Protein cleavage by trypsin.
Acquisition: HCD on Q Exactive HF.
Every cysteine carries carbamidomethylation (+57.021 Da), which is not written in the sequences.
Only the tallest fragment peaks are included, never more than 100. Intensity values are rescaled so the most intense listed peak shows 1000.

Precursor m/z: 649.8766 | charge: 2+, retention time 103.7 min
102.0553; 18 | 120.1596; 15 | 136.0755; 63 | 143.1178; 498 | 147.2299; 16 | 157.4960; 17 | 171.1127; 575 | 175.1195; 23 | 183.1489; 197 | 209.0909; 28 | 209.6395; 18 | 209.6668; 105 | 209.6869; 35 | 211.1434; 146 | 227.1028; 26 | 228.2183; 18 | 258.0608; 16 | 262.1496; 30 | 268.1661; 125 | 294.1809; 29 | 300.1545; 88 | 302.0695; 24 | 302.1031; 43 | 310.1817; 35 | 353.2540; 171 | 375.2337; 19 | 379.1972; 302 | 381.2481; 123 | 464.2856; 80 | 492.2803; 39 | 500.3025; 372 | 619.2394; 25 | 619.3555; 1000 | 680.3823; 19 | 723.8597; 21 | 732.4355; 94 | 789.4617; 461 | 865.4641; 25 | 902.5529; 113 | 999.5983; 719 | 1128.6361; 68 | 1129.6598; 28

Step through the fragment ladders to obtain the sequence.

The precursor appears at m/z 649.8766 with charge 2+; its neutral mass is 1297.739 Da.

Reading the y ions from the C-terminus, with water plus a proton (19.018) as the start:
y1 175.1195: +156.1017 = R
y2 262.1496: +87.0301 = S
y3 375.2337: +113.0841 = L/I
y5 619.3555: +244.1218 = maybe F + P, or L/I + M; order not shown
y6 732.4355: +113.0800 = L/I
y7 789.4617: +57.0262 = G
y8 902.5529: +113.0912 = L/I
y9 999.5983: +97.0454 = P
y10 1128.6361: +129.0378 = E
Taking the last y ion from MH+ leaves 170.11 = maybe A + V, or G + L/I; order not shown

Here is the b series, read from the N-terminus and starting from a proton (1.007):
b2 171.1127: +170.1054 = maybe A + V, or G + L/I; order not shown
b3 300.1545: +129.0418 = E

Result: [170.1054]EPLGL[244.1218]LSR, incomplete where a mass is shown. Mass does not tell L from I, so L stands for either.

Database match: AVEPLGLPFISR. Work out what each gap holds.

AV accounts for the 170.1054 gap (calc. 170.106).
PF accounts for the 244.1218 gap (calc. 244.121).
Whole peptide: calculated 1297.739 Da, measured 1297.739.

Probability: 0.99
What each peak is:
| m/z | ion |
|---|---|
| 619.36 | y5 |
| 999.60 | y9 |
| 171.11 | b2 |
| 143.12 | a2 |
| 789.46 | y7 |
| 500.30 | y9 2+ |
| 379.20 | b4-H2O |
| 183.15 | internal PL-CO |
| 211.14 | internal PL |
| 268.17 | internal PLG |
| 381.25 | internal PLGL |
| 902.55 | y8 |
| 732.44 | y6 |
| 300.15 | b3 |
| 1128.64 | y10 |
| 492.28 | b5-H2O |
| 262.15 | y2 |
| 209.09 | internal EP-H2O |
| 227.10 | internal EP |
| 175.12 | y1 |
| 375.23 | y3 |
| 102.06 | immonium E |